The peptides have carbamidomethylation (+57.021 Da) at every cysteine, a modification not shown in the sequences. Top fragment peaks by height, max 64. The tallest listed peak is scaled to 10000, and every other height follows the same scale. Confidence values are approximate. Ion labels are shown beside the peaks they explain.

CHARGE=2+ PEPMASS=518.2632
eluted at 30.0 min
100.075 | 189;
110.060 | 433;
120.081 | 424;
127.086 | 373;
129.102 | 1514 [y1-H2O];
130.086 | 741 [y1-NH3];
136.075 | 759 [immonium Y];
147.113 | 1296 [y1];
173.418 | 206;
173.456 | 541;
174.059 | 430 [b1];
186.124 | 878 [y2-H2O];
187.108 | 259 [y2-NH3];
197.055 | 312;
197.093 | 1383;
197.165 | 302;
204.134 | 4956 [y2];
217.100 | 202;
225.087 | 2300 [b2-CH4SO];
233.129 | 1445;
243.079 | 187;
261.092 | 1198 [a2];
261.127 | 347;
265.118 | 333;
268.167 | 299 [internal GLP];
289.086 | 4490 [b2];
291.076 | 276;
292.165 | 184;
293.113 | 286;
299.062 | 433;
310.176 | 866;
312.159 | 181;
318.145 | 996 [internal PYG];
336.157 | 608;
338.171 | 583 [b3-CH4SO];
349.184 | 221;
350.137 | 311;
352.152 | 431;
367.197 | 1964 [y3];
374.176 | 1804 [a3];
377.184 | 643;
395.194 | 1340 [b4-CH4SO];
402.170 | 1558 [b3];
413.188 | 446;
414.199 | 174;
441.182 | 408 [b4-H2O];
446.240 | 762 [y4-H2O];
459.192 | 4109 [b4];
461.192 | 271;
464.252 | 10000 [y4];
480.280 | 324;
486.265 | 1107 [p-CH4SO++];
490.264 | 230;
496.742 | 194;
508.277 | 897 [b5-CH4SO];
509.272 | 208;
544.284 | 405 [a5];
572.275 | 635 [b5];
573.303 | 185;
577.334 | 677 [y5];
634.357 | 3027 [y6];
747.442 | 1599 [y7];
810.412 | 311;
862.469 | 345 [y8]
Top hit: [Delta:H(2)C(2)]-M[Oxidation]DLGLPYGK
Estimated confidence: fairly high, 90%
Competing matches: -
PTMs: an acetaldehyde adduct on the N-terminus and oxidation on M1
Calculated monoisotopic mass: 1034.5107 Da
Mass error: +1.1 ppm
Intensity explained: 79%
Bond coverage: 8 of 8
Taxon: Fusobacterium nucleatum
Measured neutral mass: 1034.512 Da
Residues whose order the peaks leave open: none

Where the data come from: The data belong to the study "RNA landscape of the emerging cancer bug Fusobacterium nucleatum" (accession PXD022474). The sample analysed here came from Fusobacterium nucleatum subsp. nucleatum ATCC 23726. Sample conditions: strain: ATCC 23726. Digest: trypsin. Peptides were fragmented with HCD and the spectra were recorded on Orbitrap Fusion.